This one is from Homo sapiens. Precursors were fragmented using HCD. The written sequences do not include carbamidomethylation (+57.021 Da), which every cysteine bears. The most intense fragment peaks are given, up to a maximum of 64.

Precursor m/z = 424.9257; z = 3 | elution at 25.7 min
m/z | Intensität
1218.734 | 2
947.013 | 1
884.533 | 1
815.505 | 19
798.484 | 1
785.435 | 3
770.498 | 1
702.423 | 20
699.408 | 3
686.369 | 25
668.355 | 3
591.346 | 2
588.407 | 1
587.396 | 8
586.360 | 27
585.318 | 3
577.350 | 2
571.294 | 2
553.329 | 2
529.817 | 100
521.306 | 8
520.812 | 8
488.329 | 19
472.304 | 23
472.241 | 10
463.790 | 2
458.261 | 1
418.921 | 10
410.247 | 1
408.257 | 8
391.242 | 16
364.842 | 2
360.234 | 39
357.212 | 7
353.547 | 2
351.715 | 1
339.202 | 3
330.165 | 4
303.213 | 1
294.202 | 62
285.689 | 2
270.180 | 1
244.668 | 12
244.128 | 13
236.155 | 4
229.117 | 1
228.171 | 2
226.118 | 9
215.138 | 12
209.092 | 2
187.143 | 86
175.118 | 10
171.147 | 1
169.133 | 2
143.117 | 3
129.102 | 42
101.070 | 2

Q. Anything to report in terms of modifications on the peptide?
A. No modification to report.

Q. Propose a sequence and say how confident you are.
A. TLDKLDVKGKR (0.99)

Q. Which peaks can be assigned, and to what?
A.
529.817,y9(2+)
187.143,a2
294.202,y5(2+)
360.234,y3
586.360,y10(2+)
686.369,b6
472.304,y8(2+)
702.423,y6
488.329,y4
815.505,y7
391.242,y10(3+)
244.128,internal-DK
244.668,y4(2+)
215.138,b2
175.118,y1
418.921,parent-18(3+)
472.241,internal-DKLD
408.257,y7(2+)
587.396,y5
521.306,y9-17(2+)
520.812,y9-18(2+)
357.212,internal-LDK
236.155,y4-17(2+)
330.165,b3
668.355,b6-18
785.435,b7
463.790,y8-17(2+)
285.689,y5-17(2+)
577.350,y10-18(2+)
228.171,internal-VK
553.329,b5-18
353.547,y9(3+)
303.213,y2
229.117,internal-LD
458.261,b4
351.715,y6(2+)
798.484,y7-17